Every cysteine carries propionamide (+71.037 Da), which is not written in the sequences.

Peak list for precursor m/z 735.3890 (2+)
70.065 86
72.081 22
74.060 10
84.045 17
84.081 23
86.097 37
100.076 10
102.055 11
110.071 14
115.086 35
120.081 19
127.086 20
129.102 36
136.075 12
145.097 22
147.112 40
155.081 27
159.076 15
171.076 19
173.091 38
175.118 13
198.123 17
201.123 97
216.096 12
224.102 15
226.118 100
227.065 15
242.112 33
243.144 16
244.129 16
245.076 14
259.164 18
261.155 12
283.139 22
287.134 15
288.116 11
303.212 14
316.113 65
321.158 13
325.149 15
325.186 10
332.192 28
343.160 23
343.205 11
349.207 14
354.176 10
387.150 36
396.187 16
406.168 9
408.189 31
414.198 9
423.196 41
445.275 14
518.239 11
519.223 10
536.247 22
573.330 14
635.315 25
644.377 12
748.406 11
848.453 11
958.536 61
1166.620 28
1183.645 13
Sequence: ASAGPQPLLVQSCK, confident, 98%
Mods: only the fixed ones
Error: -5.0 ppm
Intensity explained: 44%
Bond coverage: 9 of 13
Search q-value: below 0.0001
Protein: Talin-1 (TLN1, Q9Y490)
Taxon: Homo sapiens
Peak identities: internal AGP (226.12), imm P (70.07), y8 (958.54), y1 (147.11), imm L/I (86.10), y1-H2O (129.10), y3 (408.19), y10-NH3 (1166.62), y5 (635.32), imm K-NH3 (84.08), y4 (536.25), internal GPQ (283.14), imm V (72.08), imm Q-NH3 (84.05), b2 (159.08), b4 (287.13), y10 (1183.65), y2 (321.16), internal SAG (216.10), y6 (748.41), y4-H2O (518.24), y4-NH3 (519.22), internal AGPQ (354.18)

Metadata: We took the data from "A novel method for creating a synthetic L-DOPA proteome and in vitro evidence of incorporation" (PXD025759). Derived from Homo sapiens. Peptides were produced with trypsin as the protease. For these measurements the instrument was Q Exactive.